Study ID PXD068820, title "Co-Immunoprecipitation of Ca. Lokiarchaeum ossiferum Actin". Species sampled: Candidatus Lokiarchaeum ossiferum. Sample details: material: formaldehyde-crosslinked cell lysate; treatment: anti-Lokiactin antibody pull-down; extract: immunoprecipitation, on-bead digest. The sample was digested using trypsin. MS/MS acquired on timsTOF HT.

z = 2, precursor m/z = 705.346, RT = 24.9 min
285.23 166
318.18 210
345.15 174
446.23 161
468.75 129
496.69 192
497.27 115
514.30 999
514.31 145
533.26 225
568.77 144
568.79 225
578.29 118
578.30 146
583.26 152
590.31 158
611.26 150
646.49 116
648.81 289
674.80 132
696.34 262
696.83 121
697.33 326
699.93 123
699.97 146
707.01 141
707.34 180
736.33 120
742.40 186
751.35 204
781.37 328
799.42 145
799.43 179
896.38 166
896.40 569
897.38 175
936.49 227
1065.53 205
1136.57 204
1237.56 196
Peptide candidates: {"IC[Carbamidomethyl]AEHGIDPVNGK": "99%"}
PTMs: carbamidomethylation on C2; Formula: C59H96N18O20S; Theoretical neutral mass: 1408.6769 Da; Backbone bonds with an ion: 9 of 12; Protein: Tubulin-like protein CetZ (NEF87_000710, A0ABY6HLN7); Position in protein: 25-37; Protein's organism: Candidatus Lokiarchaeum; Neutral mass: 1408.677 Da; Order not shown by the fragments: P9-V10, N11-K13
Annotation:
285.23 166 ?
318.18 210 y3
345.15 174 b3
446.23 161 ?
468.75 129 y9²⁺
496.69 192 ?
497.27 115 y5-NH3
514.30 999 y5
514.31 145 ?
533.26 225 y10²⁺
568.77 144 ?
568.79 225 y11²⁺
578.29 118 ?
578.30 146 ?
583.26 152 a5
590.31 158 ?
611.26 150 b5
646.49 116 ?
648.81 289 y12²⁺
674.80 132 ?
696.34 262 precursor-H2O²⁺
696.83 121 precursor-NH3²⁺
697.33 326 ?
699.93 123 ?
699.97 146 ?
707.01 141 ?
707.34 180 ?
736.33 120 ?
742.40 186 y7
751.35 204 ?
781.37 328 b7
799.42 145 ?
799.43 179 y8
896.38 166 ?
896.40 569 b8
897.38 175 ?
936.49 227 y9
1065.53 205 y10
1136.57 204 y11
1237.56 196 ?